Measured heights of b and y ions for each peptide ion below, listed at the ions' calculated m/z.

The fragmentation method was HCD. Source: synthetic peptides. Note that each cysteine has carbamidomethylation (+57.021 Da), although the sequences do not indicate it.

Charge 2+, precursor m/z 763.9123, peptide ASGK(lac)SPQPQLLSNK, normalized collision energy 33
147.1128 7 y1
159.0764 7 b2
261.1557 9 y2
348.1878 29 y3
416.2140 12 b4
461.2718 19 y4
503.2460 12 b5
512.7929 12 y9²⁺
556.3090 2 y10²⁺
574.3559 12 y5
728.3574 7 b7
799.4672 90 y7
927.5258 4 y8
1024.5786 100 y9
1111.6106 59 y10
1311.7267 2 y11
1368.7482 3 y12

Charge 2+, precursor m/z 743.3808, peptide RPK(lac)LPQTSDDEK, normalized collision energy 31
147.1128 84 y1
254.1611 11 b2
276.1554 100 y2
391.1823 39 y3
396.7400 5 b6²⁺
447.2638 8 b7²⁺
454.2773 11 b3
460.2038 1 y8²⁺
490.7798 1 b8²⁺
506.2093 17 y4
548.2933 2 b9²⁺
567.3613 73 b4
593.2413 20 y5
605.8068 5 b10²⁺
664.4141 3 b5
665.3303 4 y11²⁺
670.3281 4 b11²⁺
694.2890 18 y6
792.4727 38 b6
822.3476 1 y7
893.5203 18 b7
919.4003 29 y8
980.5524 10 b8
1032.4844 3 y9
1095.5793 36 b9
1210.6062 92 b10
1232.6005 1 y10
1329.6532 11 y11
1339.6488 30 b11

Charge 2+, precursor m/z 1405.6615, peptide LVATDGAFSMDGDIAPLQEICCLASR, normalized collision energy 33
175.1190 18 y1
213.1598 7 b2
262.1510 7 y2
333.1881 5 y3
446.2722 4 y4
606.3028 8 y5
628.3301 5 b7
766.3334 17 y6
879.4175 16 y7
1008.4601 13 y8
1136.5187 12 y9
1346.6555 100 y11
1417.6926 49 y12
1530.7767 13 y13
1645.8036 6 y14
1702.8251 16 y15
1817.8521 10 y16
1948.8926 5 y17

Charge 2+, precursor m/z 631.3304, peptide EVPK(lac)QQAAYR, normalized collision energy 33
175.1190 9 y1
229.1183 6 b2
338.1823 4 y2
409.2194 5 y3
468.7485 5 y7²⁺
480.2565 9 y4
517.2749 100 y8²⁺
526.2871 1 b4
608.3151 15 y5
736.3737 42 y6
853.4414 1 b7
936.4897 21 y7
1033.5425 65 y8

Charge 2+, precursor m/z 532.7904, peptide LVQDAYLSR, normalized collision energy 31
175.1190 35 y1
213.1598 23 b2
262.1510 23 y2
269.6528 5 y4²⁺
305.1714 2 y5²⁺
341.2183 5 b3
375.2350 26 y3
426.7141 3 y7²⁺
476.2484 3 y8²⁺
527.2824 2 b5
538.2984 16 y4
609.3355 26 y5
690.3457 1 b6
724.3624 56 y6
803.4298 1 b7
852.4210 100 y7
951.4894 7 y8

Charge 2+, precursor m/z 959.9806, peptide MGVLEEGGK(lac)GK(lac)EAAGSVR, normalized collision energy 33
175.1190 23 y1
189.0692 28 b2
274.1874 6 y2
288.1376 62 b3
361.2194 8 y3
401.2217 5 b4
418.2408 24 y4
489.2780 18 y5
530.2643 5 b5
560.3151 31 y6
689.3577 25 y7
889.4738 17 y8
946.4952 75 y9
1146.6113 16 y10
1203.6328 32 y11
1260.6543 100 y12
1389.6969 75 y13
1501.7203 5 b14
1518.7394 52 y14
1631.8235 13 y15

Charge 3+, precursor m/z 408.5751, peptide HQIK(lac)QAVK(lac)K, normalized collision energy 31
147.1128 59 y1
223.6523 4 y3²⁺
266.1248 89 b2
290.1661 41 b4²⁺
323.2001 3 y5²⁺
347.2289 100 y2
379.2088 78 b3
389.7140 6 b6²⁺
423.2582 6 y6²⁺
446.2973 91 y3
517.3344 97 y4
539.3062 2 b8²⁺
579.3250 52 b4
645.3930 44 y5
707.3835 20 b5
778.4206 8 b6
845.5091 2 y6
877.4890 6 b7

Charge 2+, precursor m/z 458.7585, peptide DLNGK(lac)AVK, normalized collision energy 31
147.1128 9 y1
229.1183 13 b2
246.1812 1 y2
317.2183 31 y3
343.1612 11 b3
400.1827 6 b4
517.3344 8 y4
574.3559 100 y5
600.2988 3 b5
688.3988 1 y6

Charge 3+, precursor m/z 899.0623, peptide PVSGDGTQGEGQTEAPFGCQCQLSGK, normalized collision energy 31
147.1128 22 y1
197.1284 25 b2
204.1343 43 y2
284.1605 8 b3
291.1663 64 y3
341.1819 10 b4
404.2504 21 y4
410.7027 2 y7²⁺
456.2089 24 b5
490.7180 9 y8²⁺
513.2303 6 b6
532.3090 7 y5
592.7630 4 y10²⁺
614.2780 15 b7
641.2894 100 y11²⁺
676.8079 17 y12²⁺
692.3396 28 y6
742.3366 42 b8
799.3581 8 b9
820.3982 10 y7
855.8823 5 y15²⁺
928.4007 29 b10
977.4251 1 y18²⁺
980.4288 12 y8
985.4221 5 b11
1037.4503 44 y9
1113.4807 18 b12
1184.5187 13 y10
1206.5132 4 y23²⁺
1214.5284 5 b13
1281.5714 94 y11
1352.6085 17 y12
1414.6080 8 b15
1481.6511 3 y13
1582.6989 5 y14
1658.7292 2 b17